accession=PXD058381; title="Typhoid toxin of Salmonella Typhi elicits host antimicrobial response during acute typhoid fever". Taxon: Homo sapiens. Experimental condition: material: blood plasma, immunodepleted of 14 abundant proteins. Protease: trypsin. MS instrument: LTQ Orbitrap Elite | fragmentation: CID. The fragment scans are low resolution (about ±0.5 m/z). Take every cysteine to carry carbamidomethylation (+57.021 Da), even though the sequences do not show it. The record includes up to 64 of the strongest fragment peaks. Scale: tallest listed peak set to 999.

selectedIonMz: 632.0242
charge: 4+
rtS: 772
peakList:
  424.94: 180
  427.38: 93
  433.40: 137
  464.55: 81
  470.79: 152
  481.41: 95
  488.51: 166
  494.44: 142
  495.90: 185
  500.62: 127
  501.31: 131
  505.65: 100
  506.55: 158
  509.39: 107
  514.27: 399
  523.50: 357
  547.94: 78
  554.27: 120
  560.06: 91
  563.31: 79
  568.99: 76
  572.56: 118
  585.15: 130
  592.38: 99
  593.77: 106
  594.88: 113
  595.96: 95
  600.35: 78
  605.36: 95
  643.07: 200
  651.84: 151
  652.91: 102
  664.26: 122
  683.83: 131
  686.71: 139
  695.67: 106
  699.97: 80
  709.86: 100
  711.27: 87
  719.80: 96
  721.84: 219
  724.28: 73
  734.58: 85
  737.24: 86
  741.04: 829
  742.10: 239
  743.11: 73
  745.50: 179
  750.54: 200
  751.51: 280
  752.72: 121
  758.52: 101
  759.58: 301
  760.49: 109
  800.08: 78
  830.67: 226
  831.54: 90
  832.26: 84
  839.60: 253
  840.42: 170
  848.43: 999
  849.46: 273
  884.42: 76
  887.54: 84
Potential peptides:
1. [Formyl]-GKRPYQEGTPCSQCPSGYHCK, highly likely, 85%
Mods: formylation on the N-terminus
Chemical formula: C104H157N33O35S3
Precursor mass error: -0.2 ppm
Explained intensity: 35%
Cleavages seen: 8 of 20
From protein: Peptidase inhibitor 16 (PI16, Q6UXB8)
Species: Homo sapiens
Ions assigned:
  523.50 b9++
  568.99 y9++
  651.84 b11++
  664.26 y5
  741.04 y12++
  758.52 b6
  759.58 b13++
  839.60 b14++
  848.43 y7
  849.46 y7 isotope
  884.42 y15++
  887.54 b7